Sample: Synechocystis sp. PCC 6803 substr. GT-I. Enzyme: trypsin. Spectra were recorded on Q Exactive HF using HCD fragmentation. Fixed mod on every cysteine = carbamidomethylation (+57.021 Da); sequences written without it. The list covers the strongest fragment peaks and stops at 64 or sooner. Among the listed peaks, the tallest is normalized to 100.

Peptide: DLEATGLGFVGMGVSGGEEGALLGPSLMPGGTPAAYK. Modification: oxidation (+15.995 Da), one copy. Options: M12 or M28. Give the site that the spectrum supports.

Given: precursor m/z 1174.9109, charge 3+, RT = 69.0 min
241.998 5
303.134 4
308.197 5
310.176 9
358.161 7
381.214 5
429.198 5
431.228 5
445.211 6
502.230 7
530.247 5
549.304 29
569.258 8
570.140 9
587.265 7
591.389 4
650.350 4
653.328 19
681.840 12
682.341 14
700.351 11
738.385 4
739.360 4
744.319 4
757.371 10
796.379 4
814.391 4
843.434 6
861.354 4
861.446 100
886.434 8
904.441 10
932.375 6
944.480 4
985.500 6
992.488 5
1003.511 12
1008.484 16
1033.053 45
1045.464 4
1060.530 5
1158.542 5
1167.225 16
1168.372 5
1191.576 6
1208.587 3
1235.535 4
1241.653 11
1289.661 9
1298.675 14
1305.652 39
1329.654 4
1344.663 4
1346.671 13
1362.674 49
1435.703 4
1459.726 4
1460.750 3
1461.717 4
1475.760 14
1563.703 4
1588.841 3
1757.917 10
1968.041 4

The modification sits at M28, so the peptide is DLEATGLGFVGMGVSGGEEGALLGPSLM[+15.9949]PGGTPAAYK. The evidence from y13 2+ at 653.328, y13 at 1305.652 and y14 at 1362.674 fits M28 and not M12.

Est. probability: 99%
Peak assignments: 310.176 is y2; 358.161 is b3; 381.214 is y3; 429.198 is b4; 431.228 is y9 2+; 445.211 is internal PSLM[+15.9949]; 530.247 is b5; 549.304 is y5; 569.258 is b6-H2O; 587.265 is b6; 650.350 is y6; 653.328 is y13 2+; 681.840 is y14 2+; 682.341 is b7-H2O; 700.351 is b7; 738.385 is y15 2+; 739.360 is b8-H2O; 757.371 is b8; 843.434 is y9-H2O; 861.446 is y9; 886.434 is b9-H2O; 904.441 is b9; 944.480 is y10-CH4SO; 985.500 is b10-H2O; 1003.511 is b10; 1008.484 is y10; 1060.530 is b11; 1191.576 is b12; 1241.653 is y13-CH4SO; 1298.675 is y14-CH4SO; 1305.652 is y13; 1329.654 is b14-H2O; 1344.663 is y14-H2O; 1362.674 is y14; 1459.726 is y31-H2O 2+; 1475.760 is y15; 1588.841 is y16